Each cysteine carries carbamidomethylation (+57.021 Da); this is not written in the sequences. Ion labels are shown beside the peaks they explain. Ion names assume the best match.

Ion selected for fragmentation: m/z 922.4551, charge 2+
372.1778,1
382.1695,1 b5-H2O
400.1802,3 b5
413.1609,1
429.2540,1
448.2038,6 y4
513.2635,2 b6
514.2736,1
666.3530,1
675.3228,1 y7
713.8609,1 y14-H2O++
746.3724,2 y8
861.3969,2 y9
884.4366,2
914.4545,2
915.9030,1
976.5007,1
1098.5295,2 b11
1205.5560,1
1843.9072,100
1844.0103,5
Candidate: GAEAAIKEVNDAGGIN[Deamidated]GEK
Estimated probability: 0.80
Not ruled out: other - 0.20

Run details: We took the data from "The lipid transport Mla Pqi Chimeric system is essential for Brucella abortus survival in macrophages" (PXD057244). Taxonomy: Brucella abortus. Sample conditions: material: cell lysate; extract: Strep-tag affinity pull-down of MpcA (MagStrep XT beads). The proteins were cleaved with trypsin. MS used: timsTOF Pro.